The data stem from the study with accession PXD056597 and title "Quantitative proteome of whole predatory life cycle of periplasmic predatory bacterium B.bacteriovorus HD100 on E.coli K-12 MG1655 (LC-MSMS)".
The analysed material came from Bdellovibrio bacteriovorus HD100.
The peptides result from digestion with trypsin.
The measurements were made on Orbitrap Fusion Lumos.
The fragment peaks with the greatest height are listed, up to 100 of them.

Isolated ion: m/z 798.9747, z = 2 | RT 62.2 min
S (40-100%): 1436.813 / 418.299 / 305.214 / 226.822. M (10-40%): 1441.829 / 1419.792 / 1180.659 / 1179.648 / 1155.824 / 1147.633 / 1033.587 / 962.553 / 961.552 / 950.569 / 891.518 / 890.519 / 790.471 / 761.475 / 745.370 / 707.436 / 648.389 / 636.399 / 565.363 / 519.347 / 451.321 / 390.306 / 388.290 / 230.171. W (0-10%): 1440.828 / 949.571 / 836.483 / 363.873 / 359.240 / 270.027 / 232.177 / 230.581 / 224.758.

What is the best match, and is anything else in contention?
(tmtpro)-ITELEAANK(tmtpro)
Match confidence: 99%

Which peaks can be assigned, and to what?
ion	m/z
tag ion	305.214
a1	390.306
b1	418.299
y1	451.321
b2	519.347
y2	565.363
y3	636.399
b3	648.389
y4	707.436
b4	761.475
p-NH3++	790.471
y5	836.483
b5	890.519
b5 M+1	891.518
y6	949.571
b6	961.552
b6 M+1	962.553
y8	1179.648

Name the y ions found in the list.
y1, y2, y3, y4, y5, y6 and y8.

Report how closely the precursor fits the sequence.
Error in ppm: -2.0 (calculated m/z 798.9763).

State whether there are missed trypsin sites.
None were missed.

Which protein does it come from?
histidine kinase (Bd0216, Q6MR81), residues 369 to 377.